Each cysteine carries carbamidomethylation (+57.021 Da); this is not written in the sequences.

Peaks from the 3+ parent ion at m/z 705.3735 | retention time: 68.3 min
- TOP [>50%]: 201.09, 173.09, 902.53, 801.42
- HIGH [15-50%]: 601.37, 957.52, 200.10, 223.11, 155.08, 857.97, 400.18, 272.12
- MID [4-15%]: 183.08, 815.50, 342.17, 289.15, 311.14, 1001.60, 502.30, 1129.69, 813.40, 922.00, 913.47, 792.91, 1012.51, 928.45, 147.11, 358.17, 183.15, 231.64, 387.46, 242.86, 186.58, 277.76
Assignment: AEAQINENDKVSTIVNQIK
Probability: 99%
Modified residues: none; Theoretical neutral mass: 2113.1015 Da; Intensity explained: 80%; Backbone bonds with an ion: 11 of 18; From protein: Uncharacterized protein YmcA (ymcA, O31779); Location: 32-50; Organism: Bacillus subtilis; Neutral mass: 2113.099 Da; Order not shown by the fragments: A1-E2, N6-D9, T13-I14, N16-I18
Explained peaks: {"b(2)": 201.09, "a(2)": 173.09, "y(8)": 902.53, "y(14)^2+": 801.42, "y(5)": 601.37, "y(17)^2+": 957.52, "int AQ": 200.10, "y(15)^2+": 857.97, "b(4)": 400.18, "b(3)": 272.12, "b(2)-18": 183.08, "y(7)": 815.50, "int VNQ": 342.17, "y(9)": 1001.60, "y(4)": 502.30, "y(10)": 1129.69, "y(16)^2+": 922.00, "y(16)-17^2+": 913.47, "y(14)-17^2+": 792.91, "y(1)": 147.11, "int NDK": 358.17}

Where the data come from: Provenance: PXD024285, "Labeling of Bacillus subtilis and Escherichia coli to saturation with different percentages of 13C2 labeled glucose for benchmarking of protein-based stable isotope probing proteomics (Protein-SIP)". Species in the dataset: Escherichia coli and Bacillus subtilis subsp. subtilis 6051-HGW. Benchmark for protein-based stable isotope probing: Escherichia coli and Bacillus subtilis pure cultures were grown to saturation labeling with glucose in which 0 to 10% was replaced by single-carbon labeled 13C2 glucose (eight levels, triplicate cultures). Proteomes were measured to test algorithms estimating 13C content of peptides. Experimental condition: strain: ATCC 6051; material: cells; medium: Bacillus minimal medium with glucose; treatment: glucose-2-13C labeling; dose: 0% 13C2 glucose (natural abundance). Peptides were generated by digestion with trypsin. Peptides were fragmented with HCD and the spectra were recorded on Q Exactive Plus.